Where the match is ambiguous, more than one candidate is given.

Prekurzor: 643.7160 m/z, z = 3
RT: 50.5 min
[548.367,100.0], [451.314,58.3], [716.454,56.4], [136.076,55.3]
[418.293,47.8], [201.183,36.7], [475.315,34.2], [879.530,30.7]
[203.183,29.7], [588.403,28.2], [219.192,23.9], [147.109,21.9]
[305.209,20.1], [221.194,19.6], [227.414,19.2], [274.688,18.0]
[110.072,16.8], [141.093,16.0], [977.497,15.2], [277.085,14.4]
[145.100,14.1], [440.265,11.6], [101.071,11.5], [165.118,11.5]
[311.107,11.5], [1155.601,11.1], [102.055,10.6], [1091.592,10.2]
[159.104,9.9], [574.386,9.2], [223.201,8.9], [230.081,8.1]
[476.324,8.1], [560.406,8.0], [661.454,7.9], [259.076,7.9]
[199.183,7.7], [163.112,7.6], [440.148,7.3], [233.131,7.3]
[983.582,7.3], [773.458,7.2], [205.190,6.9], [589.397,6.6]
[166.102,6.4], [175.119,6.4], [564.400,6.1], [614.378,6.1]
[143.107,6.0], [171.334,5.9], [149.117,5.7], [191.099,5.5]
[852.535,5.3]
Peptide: [+304.2054]-LGLQYM[+15.9949]ELIPK[+304.2054]
Confidence in the match: 99%
Modified residues: an iTRAQ 8-plex tag on the N-terminus, oxidation on M6 and an iTRAQ 8-plex tag on K11
Molecular formula: C75[13C]14H149N19[15N]2O23S
Precursor error: -0.2 ppm
Intensity explained: 58%
Fragment annotation: 451.314 y1 | 548.367 y2 | 274.688 y2++ | 661.454 y3 | 418.293 b1 | 475.315 b2 | 588.403 b3 | 716.454 b4 | 879.530 b5 | 1155.601 b7 | 1091.592 b7-CH4SO | 560.406 a3 | 259.076 internal-M[+15.9949]E-H2O | 277.085 internal-M[+15.9949]E | 440.148 internal-YM[+15.9949]E | 101.071 immonium Q | 102.055 immonium E | 136.076 immonium Y | 305.209 tag ion

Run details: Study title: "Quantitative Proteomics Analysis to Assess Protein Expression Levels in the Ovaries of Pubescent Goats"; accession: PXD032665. Sample: Capra hircus. Protease: trypsin. MS instrument: Q Exactive HF.